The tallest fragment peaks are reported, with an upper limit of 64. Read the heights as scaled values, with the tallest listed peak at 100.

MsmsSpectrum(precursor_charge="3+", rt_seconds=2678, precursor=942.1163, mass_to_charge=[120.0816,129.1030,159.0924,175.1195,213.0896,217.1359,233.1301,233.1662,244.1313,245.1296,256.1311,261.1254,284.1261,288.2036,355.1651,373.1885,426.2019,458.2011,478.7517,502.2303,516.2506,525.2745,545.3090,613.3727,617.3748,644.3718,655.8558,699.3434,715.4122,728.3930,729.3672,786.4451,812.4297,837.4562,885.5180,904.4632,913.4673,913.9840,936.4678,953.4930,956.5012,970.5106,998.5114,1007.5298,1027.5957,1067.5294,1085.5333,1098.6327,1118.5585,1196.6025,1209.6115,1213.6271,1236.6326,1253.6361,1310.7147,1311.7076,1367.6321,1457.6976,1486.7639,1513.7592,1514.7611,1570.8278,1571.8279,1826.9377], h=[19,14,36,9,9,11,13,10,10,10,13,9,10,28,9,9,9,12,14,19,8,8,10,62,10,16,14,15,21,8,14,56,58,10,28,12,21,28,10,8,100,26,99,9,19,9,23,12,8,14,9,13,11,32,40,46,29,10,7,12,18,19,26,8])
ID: FIDKIGYDNWDPFQEPMDPLDLR [0.90]
Modified residues: none
Mass error: +2.0 ppm
Measured neutral mass: 2823.327 Da
Order not fixed by the main ion series: F1-I5, G6-Y7, D8-D11, P12-Q14, P16-M17, P19-D21
Ion assignments:
imm. F	120.0816
imm. W	159.0924
y1+	175.1195
a2+	233.1662
b4-NH3++	244.1313
y2+	288.2036
internal-QEP	355.1651
internal-PFQ	373.1885
y8++	478.7517
internal-PFQE	502.2303
y5+	613.3727
b5+	617.3748
y6+	728.3930
y12++	729.3672
b7+	837.4562
y8+	956.5012
y9-H2O+	1067.5294
y9+	1085.5333
b11+	1367.6321
y12+	1457.6976

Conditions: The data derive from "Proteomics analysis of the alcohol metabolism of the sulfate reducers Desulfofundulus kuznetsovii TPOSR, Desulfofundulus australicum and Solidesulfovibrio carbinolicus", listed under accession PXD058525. Recorded for this sample: material: cells; genotype: wild type; treatment: electron donor: ethanol; dose: 20 mM; medium: sulfate basal medium with cobalt and vitamin B12; time: mid-exponential phase. Digested with trypsin. Spectra from Orbitrap Exploris 480, fragmentation method HCD.